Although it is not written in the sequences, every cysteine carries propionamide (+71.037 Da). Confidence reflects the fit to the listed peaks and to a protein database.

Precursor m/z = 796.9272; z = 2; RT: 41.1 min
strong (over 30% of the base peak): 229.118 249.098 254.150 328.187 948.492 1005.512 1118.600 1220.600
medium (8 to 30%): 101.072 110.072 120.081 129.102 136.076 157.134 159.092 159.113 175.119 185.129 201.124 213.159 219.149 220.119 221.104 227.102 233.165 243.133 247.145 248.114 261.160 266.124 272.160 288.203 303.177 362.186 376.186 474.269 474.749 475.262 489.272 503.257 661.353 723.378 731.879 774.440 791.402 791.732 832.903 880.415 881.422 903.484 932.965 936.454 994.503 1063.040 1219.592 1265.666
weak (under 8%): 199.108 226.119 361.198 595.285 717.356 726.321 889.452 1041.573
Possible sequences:
- VEVFLGPQSYIQGR [very strong]
Mods: none | Elemental formula: C73H113N19O21 | Precursor error: +2.5 ppm | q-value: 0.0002 | Measured neutral mass: 1591.840 Da
Peak identities: 101.072: imm. Q, 120.081: imm. F, 136.076: imm. Y, 175.119: y1, 201.124: a2, 229.118: b2, 328.187: b3, 376.186: int EVF, 474.749: y8^2, 489.272: int EVFL, 503.257: y9^2, 717.356: int PQSYIQ, 723.378: y6, 948.492: y8, 1005.512: y9, 1118.600: y10, 1265.666: y11

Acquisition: Proteins were proteolysed with trypsin. Recorded on Q Exactive.